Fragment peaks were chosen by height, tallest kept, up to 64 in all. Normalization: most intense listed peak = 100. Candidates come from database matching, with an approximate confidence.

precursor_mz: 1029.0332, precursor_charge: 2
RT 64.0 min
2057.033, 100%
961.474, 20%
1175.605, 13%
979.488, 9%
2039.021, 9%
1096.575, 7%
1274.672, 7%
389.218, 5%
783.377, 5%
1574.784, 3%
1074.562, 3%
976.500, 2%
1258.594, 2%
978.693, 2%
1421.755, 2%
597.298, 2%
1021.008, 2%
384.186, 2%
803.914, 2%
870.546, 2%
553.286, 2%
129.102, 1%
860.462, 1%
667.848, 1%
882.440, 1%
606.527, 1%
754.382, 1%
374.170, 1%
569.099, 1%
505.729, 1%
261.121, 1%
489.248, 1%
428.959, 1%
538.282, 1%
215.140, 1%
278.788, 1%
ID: VPTGQNWVTIPREQLTMS
Confidence: 0.99
Formula: C90H145N25O28S
From protein: Interleukin-27 receptor subunit alpha (IL27RA, A5D7S4)
Residues: 81-98
Fragment matches: 2057.03: p+, 961.47: y8+, 1175.61: y10+, 979.49: y17++, 1096.58: b10+, 1274.67: y11+, 783.38: b7+, 1574.78: y13+, 1074.56: y9+, 976.50: b17++, 597.30: b6+, 384.19: int PTGQ, 803.91: b14++, 860.46: b15++, 882.44: b8+

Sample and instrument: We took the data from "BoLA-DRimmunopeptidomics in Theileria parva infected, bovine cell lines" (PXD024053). The sample was taken from Bos taurus. Keep in mind that nobody digested this sample with a protease before measuring it.